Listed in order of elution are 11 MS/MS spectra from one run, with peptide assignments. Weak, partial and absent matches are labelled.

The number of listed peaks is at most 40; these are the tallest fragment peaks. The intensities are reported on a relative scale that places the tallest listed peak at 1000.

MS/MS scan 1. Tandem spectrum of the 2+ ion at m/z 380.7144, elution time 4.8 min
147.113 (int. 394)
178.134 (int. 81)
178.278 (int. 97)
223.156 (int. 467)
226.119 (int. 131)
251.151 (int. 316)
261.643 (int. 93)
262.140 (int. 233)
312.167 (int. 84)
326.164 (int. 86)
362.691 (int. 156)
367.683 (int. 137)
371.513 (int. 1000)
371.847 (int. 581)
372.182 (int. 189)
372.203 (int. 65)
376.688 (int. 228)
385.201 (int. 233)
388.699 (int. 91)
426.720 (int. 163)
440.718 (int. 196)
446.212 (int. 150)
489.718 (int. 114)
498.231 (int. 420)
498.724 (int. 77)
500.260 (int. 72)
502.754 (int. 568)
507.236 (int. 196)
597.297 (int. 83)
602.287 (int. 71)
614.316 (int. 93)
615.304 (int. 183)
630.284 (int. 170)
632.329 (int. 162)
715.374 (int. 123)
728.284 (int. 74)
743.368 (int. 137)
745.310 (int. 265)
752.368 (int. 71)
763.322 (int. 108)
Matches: unknown
Observed mass: 759.414 Da

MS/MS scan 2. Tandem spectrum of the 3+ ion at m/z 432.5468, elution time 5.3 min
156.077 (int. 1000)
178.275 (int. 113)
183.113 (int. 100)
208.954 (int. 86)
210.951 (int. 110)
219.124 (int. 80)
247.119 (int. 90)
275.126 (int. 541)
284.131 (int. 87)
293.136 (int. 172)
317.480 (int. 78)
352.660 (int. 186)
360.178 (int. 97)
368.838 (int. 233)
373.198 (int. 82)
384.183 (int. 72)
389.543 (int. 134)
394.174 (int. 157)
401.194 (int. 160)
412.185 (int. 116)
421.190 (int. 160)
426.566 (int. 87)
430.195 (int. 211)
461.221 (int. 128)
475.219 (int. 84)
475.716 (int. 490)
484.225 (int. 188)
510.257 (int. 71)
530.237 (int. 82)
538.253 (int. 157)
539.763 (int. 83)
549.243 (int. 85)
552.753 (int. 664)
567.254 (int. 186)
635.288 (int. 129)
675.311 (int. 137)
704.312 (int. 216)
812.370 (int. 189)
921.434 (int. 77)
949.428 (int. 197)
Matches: unidentified
Observed mass: 1294.619 Da

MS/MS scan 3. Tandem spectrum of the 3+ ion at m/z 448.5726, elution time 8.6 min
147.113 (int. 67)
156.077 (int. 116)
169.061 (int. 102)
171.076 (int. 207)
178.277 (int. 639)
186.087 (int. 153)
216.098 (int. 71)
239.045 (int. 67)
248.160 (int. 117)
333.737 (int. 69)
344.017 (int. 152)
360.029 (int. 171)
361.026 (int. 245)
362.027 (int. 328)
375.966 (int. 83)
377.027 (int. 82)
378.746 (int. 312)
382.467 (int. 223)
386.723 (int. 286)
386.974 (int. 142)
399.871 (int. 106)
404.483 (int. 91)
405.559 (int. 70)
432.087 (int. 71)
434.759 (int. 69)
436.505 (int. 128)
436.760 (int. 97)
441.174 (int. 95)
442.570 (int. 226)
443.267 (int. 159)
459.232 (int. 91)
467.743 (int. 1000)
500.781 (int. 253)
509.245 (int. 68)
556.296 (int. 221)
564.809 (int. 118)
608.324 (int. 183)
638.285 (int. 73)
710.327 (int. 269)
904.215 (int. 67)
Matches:
- QSQDEPLRSRK | 98%
Modified residues: none
Theoretical neutral mass: 1342.6953 Da
Mass error: +0.5 ppm
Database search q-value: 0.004
Observed mass: 1342.696 Da
Order not fixed by the main ion series: P6-R10
Matched peaks:
147.113 (int. 67) (y1)
156.077 (int. 116) (?)
169.061 (int. 102) (?)
171.076 (int. 207) (?)
178.277 (int. 639) (?)
186.087 (int. 153) (?)
216.098 (int. 71) (b2)
239.045 (int. 67) (?)
248.160 (int. 117) (?)
333.737 (int. 69) (?)
344.017 (int. 152) (?)
360.029 (int. 171) (?)
361.026 (int. 245) (?)
362.027 (int. 328) (?)
375.966 (int. 83) (?)
377.027 (int. 82) (?)
378.746 (int. 312) (y6 2+)
382.467 (int. 223) (?)
386.723 (int. 286) (?)
386.974 (int. 142) (?)
399.871 (int. 106) (?)
404.483 (int. 91) (?)
405.559 (int. 70) (?)
432.087 (int. 71) (?)
434.759 (int. 69) (y7-NH3 2+)
436.505 (int. 128) (?)
436.760 (int. 97) (?)
441.174 (int. 95) (b4-H2O)
442.570 (int. 226) (prec-H2O 3+)
443.267 (int. 159) (y7 2+)
459.232 (int. 91) (?)
467.743 (int. 1000) (?)
500.781 (int. 253) (y8 2+)
509.245 (int. 68) (?)
556.296 (int. 221) (y9-NH3 2+)
564.809 (int. 118) (y9 2+)
608.324 (int. 183) (y10 2+)
638.285 (int. 73) (?)
710.327 (int. 269) (?)
904.215 (int. 67) (?)

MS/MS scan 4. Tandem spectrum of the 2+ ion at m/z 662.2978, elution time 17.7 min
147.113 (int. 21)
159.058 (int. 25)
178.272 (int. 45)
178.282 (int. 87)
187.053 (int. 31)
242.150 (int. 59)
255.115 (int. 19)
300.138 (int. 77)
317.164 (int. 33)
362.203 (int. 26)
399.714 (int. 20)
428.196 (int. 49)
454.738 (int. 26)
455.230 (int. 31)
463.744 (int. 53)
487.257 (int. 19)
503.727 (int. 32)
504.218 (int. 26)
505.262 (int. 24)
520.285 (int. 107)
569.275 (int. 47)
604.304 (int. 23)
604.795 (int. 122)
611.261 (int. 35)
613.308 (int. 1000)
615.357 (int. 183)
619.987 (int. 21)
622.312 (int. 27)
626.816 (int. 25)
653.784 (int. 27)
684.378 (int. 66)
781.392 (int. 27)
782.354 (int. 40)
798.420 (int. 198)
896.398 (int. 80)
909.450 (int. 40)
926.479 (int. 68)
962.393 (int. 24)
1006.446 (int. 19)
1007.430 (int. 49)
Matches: unknown
Observed mass: 1322.581 Da

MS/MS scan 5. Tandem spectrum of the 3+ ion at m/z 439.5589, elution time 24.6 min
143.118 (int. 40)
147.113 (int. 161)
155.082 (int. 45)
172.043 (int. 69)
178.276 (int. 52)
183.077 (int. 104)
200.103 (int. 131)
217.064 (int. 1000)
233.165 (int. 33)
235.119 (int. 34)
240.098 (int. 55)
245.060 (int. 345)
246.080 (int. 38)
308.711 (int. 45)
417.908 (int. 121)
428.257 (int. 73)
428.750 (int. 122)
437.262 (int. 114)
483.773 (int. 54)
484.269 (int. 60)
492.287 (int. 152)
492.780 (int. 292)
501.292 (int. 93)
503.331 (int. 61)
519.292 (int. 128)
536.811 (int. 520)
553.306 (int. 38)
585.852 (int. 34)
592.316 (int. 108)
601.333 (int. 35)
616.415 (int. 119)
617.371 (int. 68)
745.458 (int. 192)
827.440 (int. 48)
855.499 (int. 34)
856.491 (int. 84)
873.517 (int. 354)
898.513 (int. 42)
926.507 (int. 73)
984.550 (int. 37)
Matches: none found
Observed mass: 1315.655 Da

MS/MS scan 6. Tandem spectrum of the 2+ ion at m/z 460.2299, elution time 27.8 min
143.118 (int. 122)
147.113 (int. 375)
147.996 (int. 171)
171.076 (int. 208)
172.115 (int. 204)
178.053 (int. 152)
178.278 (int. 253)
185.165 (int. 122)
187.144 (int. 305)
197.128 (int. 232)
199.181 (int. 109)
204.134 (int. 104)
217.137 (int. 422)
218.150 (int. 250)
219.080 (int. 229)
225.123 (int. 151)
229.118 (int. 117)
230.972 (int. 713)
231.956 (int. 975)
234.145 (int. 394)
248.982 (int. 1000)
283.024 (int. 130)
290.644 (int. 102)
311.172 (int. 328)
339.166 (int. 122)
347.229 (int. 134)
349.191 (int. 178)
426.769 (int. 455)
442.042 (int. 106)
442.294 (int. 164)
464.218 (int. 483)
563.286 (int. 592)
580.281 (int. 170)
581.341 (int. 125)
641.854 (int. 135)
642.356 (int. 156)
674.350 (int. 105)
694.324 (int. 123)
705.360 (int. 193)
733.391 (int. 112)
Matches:
- EGGLVDMAK | 95%
Modified residues: none
Theoretical neutral mass: 918.4481 Da
Mass error: -3.1 ppm
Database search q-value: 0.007
Observed mass: 918.445 Da
Order not fixed by the main ion series: E1-G2, G3-L4
Matched peaks:
143.118 (int. 122) (?)
147.113 (int. 375) (y1)
147.996 (int. 171) (?)
171.076 (int. 208) (?)
172.115 (int. 204) (?)
178.053 (int. 152) (?)
178.278 (int. 253) (?)
185.165 (int. 122) (?)
187.144 (int. 305) (?)
197.128 (int. 232) (?)
199.181 (int. 109) (?)
204.134 (int. 104) (?)
217.137 (int. 422) (?)
218.150 (int. 250) (y2)
219.080 (int. 229) (?)
225.123 (int. 151) (?)
229.118 (int. 117) (?)
230.972 (int. 713) (?)
231.956 (int. 975) (?)
234.145 (int. 394) (?)
248.982 (int. 1000) (?)
283.024 (int. 130) (?)
290.644 (int. 102) (?)
311.172 (int. 328) (?)
339.166 (int. 122) (b4-H2O)
347.229 (int. 134) (?)
349.191 (int. 178) (y3)
426.769 (int. 455) (?)
442.042 (int. 106) (?)
442.294 (int. 164) (?)
464.218 (int. 483) (y4)
563.286 (int. 592) (y5)
580.281 (int. 170) (?)
581.341 (int. 125) (?)
641.854 (int. 135) (?)
642.356 (int. 156) (?)
674.350 (int. 105) (?)
694.324 (int. 123) (?)
705.360 (int. 193) (?)
733.391 (int. 112) (y7)

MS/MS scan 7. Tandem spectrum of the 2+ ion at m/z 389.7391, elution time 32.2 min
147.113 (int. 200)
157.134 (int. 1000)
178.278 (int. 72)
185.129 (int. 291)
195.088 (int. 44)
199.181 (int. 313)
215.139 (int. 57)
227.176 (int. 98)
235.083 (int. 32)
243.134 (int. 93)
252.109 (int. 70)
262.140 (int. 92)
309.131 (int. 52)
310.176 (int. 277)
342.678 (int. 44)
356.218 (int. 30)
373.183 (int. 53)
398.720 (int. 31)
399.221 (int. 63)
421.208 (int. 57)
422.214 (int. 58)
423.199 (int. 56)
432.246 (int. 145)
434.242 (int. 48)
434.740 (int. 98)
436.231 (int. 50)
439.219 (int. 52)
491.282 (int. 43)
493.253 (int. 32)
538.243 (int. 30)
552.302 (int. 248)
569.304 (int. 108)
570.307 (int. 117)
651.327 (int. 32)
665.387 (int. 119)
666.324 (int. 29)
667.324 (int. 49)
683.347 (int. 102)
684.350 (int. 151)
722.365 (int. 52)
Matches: unassigned
Observed mass: 777.464 Da

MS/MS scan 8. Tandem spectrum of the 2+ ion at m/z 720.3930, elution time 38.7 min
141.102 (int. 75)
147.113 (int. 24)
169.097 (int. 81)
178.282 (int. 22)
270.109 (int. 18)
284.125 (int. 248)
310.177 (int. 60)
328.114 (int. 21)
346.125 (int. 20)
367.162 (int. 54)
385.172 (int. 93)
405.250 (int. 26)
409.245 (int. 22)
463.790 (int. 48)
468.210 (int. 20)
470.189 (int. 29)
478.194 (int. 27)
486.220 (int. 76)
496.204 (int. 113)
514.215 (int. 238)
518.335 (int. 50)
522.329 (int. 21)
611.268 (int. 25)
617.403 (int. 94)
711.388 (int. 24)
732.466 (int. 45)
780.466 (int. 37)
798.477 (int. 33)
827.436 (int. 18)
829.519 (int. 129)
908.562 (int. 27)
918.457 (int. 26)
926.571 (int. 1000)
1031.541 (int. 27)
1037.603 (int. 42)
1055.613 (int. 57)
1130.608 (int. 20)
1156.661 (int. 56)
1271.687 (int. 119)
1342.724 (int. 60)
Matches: no reliable match
Observed mass: 1438.771 Da

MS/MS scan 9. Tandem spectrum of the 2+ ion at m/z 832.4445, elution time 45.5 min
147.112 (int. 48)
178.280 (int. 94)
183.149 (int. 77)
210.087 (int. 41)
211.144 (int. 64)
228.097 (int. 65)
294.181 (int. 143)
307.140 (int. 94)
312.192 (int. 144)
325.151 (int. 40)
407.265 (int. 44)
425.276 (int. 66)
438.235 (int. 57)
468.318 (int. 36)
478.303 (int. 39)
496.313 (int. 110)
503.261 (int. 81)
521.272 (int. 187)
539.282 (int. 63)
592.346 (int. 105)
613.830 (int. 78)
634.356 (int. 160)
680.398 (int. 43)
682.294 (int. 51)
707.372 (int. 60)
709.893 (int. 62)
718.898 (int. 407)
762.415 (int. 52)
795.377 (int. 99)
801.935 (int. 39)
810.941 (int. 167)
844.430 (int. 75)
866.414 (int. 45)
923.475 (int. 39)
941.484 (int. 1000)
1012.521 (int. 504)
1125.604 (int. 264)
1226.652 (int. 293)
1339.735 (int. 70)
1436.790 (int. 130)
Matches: unassigned
Observed mass: 1662.874 Da

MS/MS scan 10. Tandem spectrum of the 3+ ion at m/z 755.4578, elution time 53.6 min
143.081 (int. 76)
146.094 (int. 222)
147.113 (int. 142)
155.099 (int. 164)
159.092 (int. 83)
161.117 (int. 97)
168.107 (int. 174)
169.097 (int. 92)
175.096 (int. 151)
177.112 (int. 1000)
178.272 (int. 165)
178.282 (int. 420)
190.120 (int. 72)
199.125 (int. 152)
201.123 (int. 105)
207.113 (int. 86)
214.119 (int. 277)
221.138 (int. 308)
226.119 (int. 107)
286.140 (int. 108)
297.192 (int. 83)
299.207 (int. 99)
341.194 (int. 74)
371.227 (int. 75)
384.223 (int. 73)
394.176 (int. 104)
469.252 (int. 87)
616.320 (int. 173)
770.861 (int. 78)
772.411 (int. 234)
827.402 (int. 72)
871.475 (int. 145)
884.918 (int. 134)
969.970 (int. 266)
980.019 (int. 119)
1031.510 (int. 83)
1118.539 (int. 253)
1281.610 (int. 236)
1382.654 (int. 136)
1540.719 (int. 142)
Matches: not identified
Observed mass: 2263.352 Da

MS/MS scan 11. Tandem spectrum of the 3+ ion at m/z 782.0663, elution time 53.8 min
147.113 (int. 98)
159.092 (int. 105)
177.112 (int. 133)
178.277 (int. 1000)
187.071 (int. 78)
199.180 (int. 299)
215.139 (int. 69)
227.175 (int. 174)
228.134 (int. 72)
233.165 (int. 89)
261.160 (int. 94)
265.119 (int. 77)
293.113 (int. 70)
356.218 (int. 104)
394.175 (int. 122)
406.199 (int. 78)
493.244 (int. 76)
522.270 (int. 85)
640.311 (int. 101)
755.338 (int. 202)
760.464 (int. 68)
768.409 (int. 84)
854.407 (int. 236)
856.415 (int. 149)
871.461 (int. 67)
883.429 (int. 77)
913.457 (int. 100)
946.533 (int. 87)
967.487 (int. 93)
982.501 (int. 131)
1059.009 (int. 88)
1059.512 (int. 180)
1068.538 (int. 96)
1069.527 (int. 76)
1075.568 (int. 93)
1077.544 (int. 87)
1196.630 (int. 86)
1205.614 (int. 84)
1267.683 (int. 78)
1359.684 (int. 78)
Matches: no confident match
Observed mass: 2343.177 Da

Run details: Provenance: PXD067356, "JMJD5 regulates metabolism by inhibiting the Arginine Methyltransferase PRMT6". The study's record names Homo sapiens and Mus musculus. PAC digest on HILIC beads (KingFisher) with trypsin; nanoLC on 25 cm Aurora C18 column, 70 min gradient; Orbitrap Fusion Lumos, DIA mode (45 windows). Recorded for this sample: genotype: JMJD5 wild type. The proteins underwent trypsin digestion. The measurements used Orbitrap Fusion Lumos as the mass spectrometer and HCD for fragmentation.